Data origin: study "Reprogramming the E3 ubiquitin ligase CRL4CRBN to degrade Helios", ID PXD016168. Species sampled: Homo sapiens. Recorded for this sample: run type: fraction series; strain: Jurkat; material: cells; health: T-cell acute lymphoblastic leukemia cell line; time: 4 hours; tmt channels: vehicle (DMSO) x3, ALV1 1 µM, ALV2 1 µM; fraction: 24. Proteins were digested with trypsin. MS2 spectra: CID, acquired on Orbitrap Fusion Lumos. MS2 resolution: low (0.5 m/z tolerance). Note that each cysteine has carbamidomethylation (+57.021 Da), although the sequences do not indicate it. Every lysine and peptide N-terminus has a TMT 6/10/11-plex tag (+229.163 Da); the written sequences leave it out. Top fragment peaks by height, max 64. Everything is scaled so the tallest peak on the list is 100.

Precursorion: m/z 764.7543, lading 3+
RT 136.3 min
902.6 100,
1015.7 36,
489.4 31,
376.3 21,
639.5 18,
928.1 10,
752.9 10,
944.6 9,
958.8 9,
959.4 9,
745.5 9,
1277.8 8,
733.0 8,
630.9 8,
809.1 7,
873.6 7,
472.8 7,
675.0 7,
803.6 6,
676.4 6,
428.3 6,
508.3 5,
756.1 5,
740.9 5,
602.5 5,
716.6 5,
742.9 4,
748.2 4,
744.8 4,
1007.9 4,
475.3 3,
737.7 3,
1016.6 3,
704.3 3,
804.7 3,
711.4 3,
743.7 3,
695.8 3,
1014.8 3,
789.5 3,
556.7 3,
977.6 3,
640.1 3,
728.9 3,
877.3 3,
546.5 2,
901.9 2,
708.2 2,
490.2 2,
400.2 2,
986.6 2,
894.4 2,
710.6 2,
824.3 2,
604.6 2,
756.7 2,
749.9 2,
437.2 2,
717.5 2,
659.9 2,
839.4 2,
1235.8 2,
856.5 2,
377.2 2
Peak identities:
y1 376.3
y2 489.4
y3 602.5
y4 716.6
y6 902.6
y9 1277.8
y9^2 639.5
y10^2 675.0
y11^2 710.6
b6 873.6
b7 944.6
b8 1015.7
b8^2 508.3
b12^2 745.5
b6-17 856.5
b16^2 or y16-18^2 958.8
y1 13C 377.2
y2 13C 490.2
y4 13C 717.5
b8 13C 1016.6
Possible identities:
- QQNSSVAAPMM(ox)VSNILK, 0.50
- QQNSSVAAPM(ox)MVSNILK, 0.45
Localization is not certain.
From protein: Mediator of RNA polymerase II transcription subunit 14 (MED14, O60244)